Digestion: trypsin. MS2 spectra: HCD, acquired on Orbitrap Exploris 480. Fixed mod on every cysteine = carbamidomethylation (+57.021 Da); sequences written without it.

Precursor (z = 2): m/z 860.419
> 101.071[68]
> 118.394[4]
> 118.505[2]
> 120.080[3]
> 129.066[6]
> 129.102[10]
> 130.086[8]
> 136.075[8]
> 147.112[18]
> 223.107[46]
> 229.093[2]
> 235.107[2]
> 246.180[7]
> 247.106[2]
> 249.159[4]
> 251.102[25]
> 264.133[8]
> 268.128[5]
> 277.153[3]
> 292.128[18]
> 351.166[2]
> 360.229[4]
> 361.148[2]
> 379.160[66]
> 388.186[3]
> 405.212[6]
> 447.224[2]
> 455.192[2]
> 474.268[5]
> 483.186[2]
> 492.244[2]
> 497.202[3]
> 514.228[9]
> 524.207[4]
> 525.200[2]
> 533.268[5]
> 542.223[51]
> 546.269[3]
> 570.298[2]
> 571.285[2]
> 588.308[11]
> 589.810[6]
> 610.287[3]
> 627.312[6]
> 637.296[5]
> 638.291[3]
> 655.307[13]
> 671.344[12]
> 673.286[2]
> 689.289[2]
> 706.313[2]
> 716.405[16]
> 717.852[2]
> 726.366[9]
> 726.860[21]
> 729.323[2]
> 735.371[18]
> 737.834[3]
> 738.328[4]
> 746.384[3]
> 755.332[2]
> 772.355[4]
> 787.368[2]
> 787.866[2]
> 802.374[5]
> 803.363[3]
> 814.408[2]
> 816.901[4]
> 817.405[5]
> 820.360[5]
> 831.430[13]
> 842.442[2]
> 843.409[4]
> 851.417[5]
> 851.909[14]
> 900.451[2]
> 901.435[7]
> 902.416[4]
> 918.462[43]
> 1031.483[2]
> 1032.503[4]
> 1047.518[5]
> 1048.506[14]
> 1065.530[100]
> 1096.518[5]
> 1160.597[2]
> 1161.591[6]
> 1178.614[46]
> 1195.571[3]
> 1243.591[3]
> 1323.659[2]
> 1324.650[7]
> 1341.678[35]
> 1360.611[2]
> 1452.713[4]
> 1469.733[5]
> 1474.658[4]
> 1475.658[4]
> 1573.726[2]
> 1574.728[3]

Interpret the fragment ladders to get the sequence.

The uncharged mass of the precursor at m/z 860.419 (2+) is 1718.823 Da.

Start at 19.018 (water plus a proton) and follow the y series from the C-terminus:
y1 147.112: +128.094 = K
y2 246.180: +99.068 = V
y4 474.268: +228.088 = tentatively M + P, or N + N, order unknown
y5 588.308: +114.040 = N
y6 716.405: +128.097 = K
y7 831.430: +115.025 = D
y8 918.462: +87.032 = S
y9 1065.530: +147.068 = F
y10 1178.614: +113.084 = L/I
y11 1341.678: +163.064 = Y
y12 1469.733: +128.055 = Q
How far from the last y ion to MH+? 250.10 = tentatively S + Y, order unknown

b ladder as read from the N-terminus, with a proton (1.007) as the base:
b2 251.102: +250.095 = tentatively S + Y, order unknown
b3 379.160: +128.058 = Q
b4 542.223: +163.063 = Y
b5 655.307: +113.084 = L/I
b6 802.374: +147.067 = F
b ion 1360.611: +558.237 = a gap of unknown composition
b ion 1474.658: +114.047 = N
b ion 1573.726: +99.068 = V
Gap between the last b ion and the whole peptide (MH+, less water): 128.09 = K

Given the precursor mass, the b ion at 1360.611 and the y ion at 474.268 break bonds that are 114.04 apart: N

That gives [gap 250.095]QYLFSDKNNNVK; these steps do not settle the rest. Mass does not tell L from I, so L stands for either.

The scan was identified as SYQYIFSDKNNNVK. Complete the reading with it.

The gap of 250.095 is SY, calculated 250.095.
Whole peptide: calculated 1718.826 Da, measured 1718.823.

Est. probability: 99%
Marked peaks:
mz,ion
1065.53,y9
101.07,imm(Q)
379.16,b3
542.22,b4
223.11,a2
1178.61,y10
918.46,y8
1341.68,y11
251.10,b2
726.86,y12-NH3^2
292.13,int. YQ
735.37,y12^2
147.11,y1
716.41,y6
851.91,precursor-NH3^2
1048.51,y9-NH3
655.31,b5
831.43,y7
671.34,y11^2
588.31,y5
129.10,y1-H2O
726.37,y12-H2O^2
514.23,a4
136.08,imm(Y)
264.13,int. YQ-CO
130.09,y1-NH3
246.18,y2
1324.65,y11-NH3
901.44,y8-NH3
1161.59,y10-NH3
627.31,a5
589.81,y10^2
405.21,int. QYI
474.27,y4
851.42,precursor-H2O^2
1469.73,y12
637.30,b5-H2O
1047.52,y9-H2O
817.41,y13^2 13C
802.37,b6
533.27,y9^2
1475.66,b12 13C
1474.66,b12
1452.71,y12-NH3
524.21,b4-H2O
249.16,int. YI-CO
816.90,y13^2
277.15,int. YI
737.83,b12^2
1574.73,b13 13C
120.08,imm(F)
525.20,b4-NH3
729.32,b12-NH3^2
455.19,int. YQY
1573.73,b13
1360.61,b11
361.15,b3-H2O
900.45,y8-H2O
1323.66,y11-H2O
814.41,y7-NH3
235.11,int. FS
1160.60,y10-H2O
571.29,y5-NH3
351.17,a3
229.09,int. NN
787.87,b13^2 13C
787.37,b13^2